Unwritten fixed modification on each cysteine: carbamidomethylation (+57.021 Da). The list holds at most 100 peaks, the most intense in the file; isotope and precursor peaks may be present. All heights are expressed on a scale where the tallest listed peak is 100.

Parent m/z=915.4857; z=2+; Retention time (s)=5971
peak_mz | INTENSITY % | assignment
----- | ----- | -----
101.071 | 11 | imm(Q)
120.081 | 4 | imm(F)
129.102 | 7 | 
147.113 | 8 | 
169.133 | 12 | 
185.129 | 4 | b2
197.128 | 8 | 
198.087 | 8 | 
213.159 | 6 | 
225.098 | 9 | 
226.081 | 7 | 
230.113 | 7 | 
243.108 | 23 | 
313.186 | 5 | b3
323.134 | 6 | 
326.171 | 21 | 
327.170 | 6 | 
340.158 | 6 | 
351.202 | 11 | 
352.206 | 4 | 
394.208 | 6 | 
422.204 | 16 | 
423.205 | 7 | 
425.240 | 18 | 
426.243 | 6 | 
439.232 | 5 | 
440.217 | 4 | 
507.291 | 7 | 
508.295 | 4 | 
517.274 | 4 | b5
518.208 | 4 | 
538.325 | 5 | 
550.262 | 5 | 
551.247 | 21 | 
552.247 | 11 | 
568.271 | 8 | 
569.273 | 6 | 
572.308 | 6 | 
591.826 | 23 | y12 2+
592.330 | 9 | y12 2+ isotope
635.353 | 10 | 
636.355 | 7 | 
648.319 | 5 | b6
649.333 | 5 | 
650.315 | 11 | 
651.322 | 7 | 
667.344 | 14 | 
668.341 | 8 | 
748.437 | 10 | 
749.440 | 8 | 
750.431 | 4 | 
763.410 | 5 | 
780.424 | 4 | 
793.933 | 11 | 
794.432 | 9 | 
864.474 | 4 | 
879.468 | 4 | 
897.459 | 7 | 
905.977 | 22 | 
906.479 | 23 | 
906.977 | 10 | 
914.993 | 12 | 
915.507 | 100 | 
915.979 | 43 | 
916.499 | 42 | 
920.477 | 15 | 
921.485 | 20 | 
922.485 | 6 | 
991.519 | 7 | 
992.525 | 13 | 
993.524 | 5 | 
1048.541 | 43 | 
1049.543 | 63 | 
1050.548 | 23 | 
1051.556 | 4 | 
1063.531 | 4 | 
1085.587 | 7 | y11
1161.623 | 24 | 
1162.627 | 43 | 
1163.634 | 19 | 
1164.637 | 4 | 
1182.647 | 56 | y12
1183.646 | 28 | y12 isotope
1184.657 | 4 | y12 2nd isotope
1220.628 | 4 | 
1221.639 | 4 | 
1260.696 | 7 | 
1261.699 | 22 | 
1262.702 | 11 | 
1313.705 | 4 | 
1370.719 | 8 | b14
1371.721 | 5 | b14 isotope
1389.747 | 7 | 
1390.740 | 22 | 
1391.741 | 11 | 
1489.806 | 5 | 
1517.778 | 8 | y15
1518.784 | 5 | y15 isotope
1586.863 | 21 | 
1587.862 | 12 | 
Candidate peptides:
#1 ALQFGMPPTSGIGIGIDR, high
Modifications: none
Molecular formula: C81H132N22O24S
Theoretical neutral mass: 1828.9506 Da
Backbone bonds with an ion: 6 of 17
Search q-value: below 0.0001
Order not shown by the fragments: A1-L2, F4-G5, P8-I14, G15-R18
Probably mixed in: QNPVEVIGAGDIGAGVGFK [z=2] - y1 147.113, b2 243.108, b3 340.158, y3 351.202, b4 439.232, y5 507.291, b5 568.271, y7 635.353, b6 667.344, y8 748.437, b7 780.424, y10 920.477, y11 991.519, y12 1048.541, y13 1161.623, y14 1260.696

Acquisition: Digested with trypsin. Spectra were acquired by HCD fragmentation; the instrument was Orbitrap Exploris 480.